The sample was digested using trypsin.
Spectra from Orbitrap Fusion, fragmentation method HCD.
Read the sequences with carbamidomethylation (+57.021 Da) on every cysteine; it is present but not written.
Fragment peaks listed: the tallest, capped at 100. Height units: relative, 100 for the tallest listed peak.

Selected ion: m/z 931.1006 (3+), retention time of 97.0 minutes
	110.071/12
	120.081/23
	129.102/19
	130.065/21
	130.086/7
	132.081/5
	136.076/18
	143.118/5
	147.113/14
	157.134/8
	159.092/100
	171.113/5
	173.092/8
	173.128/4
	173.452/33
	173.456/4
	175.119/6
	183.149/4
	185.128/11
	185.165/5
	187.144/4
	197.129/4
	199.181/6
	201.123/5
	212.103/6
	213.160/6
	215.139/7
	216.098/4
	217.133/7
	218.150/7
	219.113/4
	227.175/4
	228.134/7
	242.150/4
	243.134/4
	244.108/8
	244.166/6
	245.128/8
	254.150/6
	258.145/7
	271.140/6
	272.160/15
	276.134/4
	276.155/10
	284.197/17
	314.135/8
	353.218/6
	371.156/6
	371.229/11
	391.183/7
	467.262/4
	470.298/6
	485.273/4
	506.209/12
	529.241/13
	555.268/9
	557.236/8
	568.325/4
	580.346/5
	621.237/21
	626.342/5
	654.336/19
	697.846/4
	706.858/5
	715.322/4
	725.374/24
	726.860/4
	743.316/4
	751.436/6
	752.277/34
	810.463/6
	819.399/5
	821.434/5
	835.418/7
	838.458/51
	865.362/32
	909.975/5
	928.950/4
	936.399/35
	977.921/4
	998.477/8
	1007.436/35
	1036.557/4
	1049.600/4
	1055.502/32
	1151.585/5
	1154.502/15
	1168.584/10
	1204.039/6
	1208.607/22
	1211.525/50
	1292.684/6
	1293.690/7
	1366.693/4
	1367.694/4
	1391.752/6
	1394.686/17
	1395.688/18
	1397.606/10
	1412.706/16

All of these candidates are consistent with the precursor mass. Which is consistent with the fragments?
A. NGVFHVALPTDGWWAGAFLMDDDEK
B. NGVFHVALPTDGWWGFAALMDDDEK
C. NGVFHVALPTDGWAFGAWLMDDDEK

(B)
Matched b and y ion counts: 19 for A, 23 for B and 19 for C.

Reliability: near certain, 99%
Fragment assignments: 159.09 is immonium W, 838.46 is b8, 1211.53 is y11, 1007.44 is y9, 936.40 is y8, 752.28 is y6, 865.36 is y7, 725.37 is b7, 120.08 is immonium F, 1208.61 is b12, 621.24 is y5, 654.34 is b6, 129.10 is y1-H2O, 1395.69 is b13 isotope, 1394.69 is b13, 1154.50 is y10, 147.11 is y1, 506.21 is y4, 110.07 is immonium H, 276.16 is y2, 1397.61 is y12, 555.27 is b5, 557.24 is int PTDGW, 244.11 is int GW, 314.14 is int PTD, 130.09 is y1-NH3, 258.15 is y2-H2O, 391.18 is y3, 271.14 is b3, 371.16 is int PTDG, 810.46 is a8, 819.40 is b15++, 143.12 is int VA-CO, 171.11 is int VA, 821.43 is b8-NH3, 1151.59 is b11, 626.34 is a6, 1367.69 is a13 isotope, 219.11 is int FA, 276.13 is int GFA, 743.32 is int PTDGWW, 697.85 is b13++, 1366.69 is a13, 1036.56 is b10
Probable co-eluting peptide: ALVLNSIGLVTALNPFIGYENSTSVAK [z=3] - 185.13 is b2, 218.15 is y2, 284.20 is b3, 835.42 is y8, 998.48 is y9, 1055.50 is y10, 1168.58 is y11, 1412.71 is y13